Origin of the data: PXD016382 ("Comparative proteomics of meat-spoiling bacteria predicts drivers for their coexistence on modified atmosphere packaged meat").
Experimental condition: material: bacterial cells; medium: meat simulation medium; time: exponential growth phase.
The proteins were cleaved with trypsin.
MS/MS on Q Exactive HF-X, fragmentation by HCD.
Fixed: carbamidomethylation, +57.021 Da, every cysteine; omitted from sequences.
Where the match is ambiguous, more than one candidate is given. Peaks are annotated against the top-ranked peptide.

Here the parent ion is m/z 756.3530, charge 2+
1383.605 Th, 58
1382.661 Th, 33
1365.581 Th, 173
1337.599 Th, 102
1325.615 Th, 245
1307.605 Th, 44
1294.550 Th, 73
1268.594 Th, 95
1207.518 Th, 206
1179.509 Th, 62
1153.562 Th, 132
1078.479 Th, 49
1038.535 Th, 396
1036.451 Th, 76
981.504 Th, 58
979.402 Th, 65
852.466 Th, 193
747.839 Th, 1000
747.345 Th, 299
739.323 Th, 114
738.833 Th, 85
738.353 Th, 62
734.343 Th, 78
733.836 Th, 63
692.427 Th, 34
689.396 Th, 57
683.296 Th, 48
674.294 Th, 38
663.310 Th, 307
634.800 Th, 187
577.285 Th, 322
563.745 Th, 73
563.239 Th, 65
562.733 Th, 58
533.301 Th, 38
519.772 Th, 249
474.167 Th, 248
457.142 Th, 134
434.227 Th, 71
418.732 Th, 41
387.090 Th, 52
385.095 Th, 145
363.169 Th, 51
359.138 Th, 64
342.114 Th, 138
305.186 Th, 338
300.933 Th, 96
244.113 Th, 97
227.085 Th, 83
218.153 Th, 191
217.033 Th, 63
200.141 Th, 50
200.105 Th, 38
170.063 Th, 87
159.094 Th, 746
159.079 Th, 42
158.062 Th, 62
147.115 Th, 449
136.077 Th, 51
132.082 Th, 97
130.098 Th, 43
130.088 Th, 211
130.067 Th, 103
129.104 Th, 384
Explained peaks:
147.115  y1
218.153  y2
305.186  y3
434.227  y4
533.301  y5
689.396  y6
852.466  y7
981.504  y8
1038.535  y9
519.772  y9++
1153.562  y10
577.285  y10++
1268.594  y11
634.800  y11++
1325.615  y12
663.310  y12++
244.113  b2
359.138  b3
474.167  b4
979.402  b8
1078.479  b9
1207.518  b10
1294.550  b11
1365.581  b12
683.296  b12++
129.104  y1-H2O
130.088  y1-NH3
200.141  y2-H2O
1307.605  y12-H2O
674.294  b12-H2O++
1337.599  a12
747.345  parent-H2O++
747.839  parent-NH3++
159.079  int. SA
136.077  imm Y
159.094  imm W
Candidates, best first:
1. WGDDGEYRVESAK, probability 99%
Molecular formula: C65H94N18O24
Calculated monoisotopic mass: 1510.6688 Da
Precursor error: +14.9 ppm
Share of listed intensity explained: 78%
Backbone bonds with an ion: 12 of 12
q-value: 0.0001
Precursor neutral mass: 1510.691 Da
Order not fixed by the main ion series: none